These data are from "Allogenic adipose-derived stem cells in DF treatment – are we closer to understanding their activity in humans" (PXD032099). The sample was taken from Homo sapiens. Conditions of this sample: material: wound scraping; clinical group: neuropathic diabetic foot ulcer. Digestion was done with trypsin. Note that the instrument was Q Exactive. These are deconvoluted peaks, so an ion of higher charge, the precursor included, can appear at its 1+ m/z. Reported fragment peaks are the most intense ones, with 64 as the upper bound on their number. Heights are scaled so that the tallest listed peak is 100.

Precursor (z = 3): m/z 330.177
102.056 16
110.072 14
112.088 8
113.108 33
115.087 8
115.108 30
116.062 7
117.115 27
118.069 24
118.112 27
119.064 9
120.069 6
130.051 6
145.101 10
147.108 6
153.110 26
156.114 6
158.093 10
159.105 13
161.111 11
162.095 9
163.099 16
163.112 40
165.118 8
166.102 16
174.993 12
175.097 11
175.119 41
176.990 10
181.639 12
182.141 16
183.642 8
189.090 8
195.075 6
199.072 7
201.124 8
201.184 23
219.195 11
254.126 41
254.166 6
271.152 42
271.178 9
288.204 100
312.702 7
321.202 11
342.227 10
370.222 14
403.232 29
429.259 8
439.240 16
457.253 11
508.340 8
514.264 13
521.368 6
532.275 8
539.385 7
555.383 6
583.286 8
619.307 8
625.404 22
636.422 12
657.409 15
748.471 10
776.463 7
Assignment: NRVSEDLR
Estimated confidence: secure
Chemical formula: C39H69N15O15 | Monoisotopic mass: 987.5098 Da | Matched intensity: 39% | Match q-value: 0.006 | Protein match: Fibrinogen alpha chain (FGA, P02671) | Protein positions: 128-135 | Organism: Homo sapiens | Observed mass: 987.509 Da | Order not shown by the fragments: N1-R2
Fragment annotation: 102.056 [imm. E] | 112.088 [imm. R-NH3] | 158.093 [y1-NH3] | 175.119 [y1] | 254.126 [b2-NH3] | 271.152 [b2] | 271.178 [y2-NH3] | 288.204 [y2] | 342.227 [a3] | 370.222 [b3] | 403.232 [y3] | 429.259 [a4] | 439.240 [b4-H2O] | 457.253 [b4] | 514.264 [y4-H2O] | 532.275 [y4] | 619.307 [y5]